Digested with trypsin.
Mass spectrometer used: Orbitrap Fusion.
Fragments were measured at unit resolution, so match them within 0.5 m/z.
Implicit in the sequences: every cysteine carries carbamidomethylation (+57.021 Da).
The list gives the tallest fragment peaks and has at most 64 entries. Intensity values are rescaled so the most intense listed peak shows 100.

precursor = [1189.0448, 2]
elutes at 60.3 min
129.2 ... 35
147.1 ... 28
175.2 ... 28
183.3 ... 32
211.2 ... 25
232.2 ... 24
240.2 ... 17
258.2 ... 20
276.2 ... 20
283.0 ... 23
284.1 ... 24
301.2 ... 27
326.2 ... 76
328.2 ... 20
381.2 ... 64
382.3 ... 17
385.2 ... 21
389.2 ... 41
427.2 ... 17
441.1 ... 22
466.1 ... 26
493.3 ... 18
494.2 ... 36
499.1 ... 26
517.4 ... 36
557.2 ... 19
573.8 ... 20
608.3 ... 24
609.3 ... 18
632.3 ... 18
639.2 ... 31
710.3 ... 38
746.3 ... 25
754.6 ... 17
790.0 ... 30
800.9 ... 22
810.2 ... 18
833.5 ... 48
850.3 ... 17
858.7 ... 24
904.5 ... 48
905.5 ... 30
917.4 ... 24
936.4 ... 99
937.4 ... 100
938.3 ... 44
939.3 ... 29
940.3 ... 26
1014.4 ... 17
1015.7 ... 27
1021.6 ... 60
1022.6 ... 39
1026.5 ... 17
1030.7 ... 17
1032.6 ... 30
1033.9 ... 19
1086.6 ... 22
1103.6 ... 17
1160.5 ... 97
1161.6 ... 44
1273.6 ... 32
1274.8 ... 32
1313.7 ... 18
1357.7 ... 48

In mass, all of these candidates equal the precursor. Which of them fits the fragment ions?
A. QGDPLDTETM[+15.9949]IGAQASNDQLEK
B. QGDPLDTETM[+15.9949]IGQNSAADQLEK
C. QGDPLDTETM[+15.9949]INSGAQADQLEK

Answer: A

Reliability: 99%
Peak labels:
129.2 → y(1)-18
147.1 → y(1)
258.2 → y(2)-18
276.2 → y(2)
284.1 → b(3)-17
301.2 → b(3)
381.2 → b(4)-17
382.3 → b(4)-17 M+1
389.2 → y(3)
493.3 → b(5)-18
494.2 → b(5)-17
517.4 → y(4)
608.3 → b(6)-18
632.3 → y(5)
710.3 → b(7)-17
746.3 → y(6)
833.5 → y(7)
904.5 → y(8)
905.5 → y(8) M+1
1032.6 → y(9)
1086.6 → y(10)-17 or b(10)-18
1103.6 → y(10)
1160.5 → y(11)
1161.6 → y(11) M+1
1273.6 → y(12)
1274.8 → y(12) M+1